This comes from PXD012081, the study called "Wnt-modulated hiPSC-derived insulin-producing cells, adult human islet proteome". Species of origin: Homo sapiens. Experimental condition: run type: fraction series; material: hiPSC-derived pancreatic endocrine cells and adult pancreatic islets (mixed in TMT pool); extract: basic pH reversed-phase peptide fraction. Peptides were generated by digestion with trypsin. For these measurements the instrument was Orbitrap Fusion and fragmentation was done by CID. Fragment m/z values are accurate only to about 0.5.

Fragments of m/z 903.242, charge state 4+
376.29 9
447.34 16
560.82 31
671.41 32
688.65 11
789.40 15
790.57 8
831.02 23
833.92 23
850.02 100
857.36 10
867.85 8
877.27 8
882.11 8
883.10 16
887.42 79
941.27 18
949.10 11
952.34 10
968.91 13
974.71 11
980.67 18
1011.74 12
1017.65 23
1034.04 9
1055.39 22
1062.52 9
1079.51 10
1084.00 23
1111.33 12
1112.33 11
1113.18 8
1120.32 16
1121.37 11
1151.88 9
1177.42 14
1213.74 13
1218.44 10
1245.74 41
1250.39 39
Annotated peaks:
376.29 y1
447.34 y2
688.65 y4
789.40 y5
952.34 y6
560.82 y8++
1250.39 y18++
833.92 y18+++
980.67 y22+++
1084.00 y25+++
671.41 b4
949.10 b13++
1177.42 b17++
1245.74 b18++
831.02 b18+++
941.27 b21+++
1017.65 b23+++
1055.39 b24+++
790.57 y5 iso1
Peptide: [TMT6plex]-MPNVPNTQPAIM[Oxidation]K[TMT6plex]PTEEHPAYTQIAK[TMT6plex]
Reliability: firm
Elemental formula: C152[13C]12H264N37[15N]3O46S2
Cleavages seen: 12 of 25
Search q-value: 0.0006
Taxon: Homo sapiens
Observed mass: 3608.939 Da
Residues whose order the peaks leave open: P2-V4, P5-Q8, P9-K13, P14-E17, P19-A20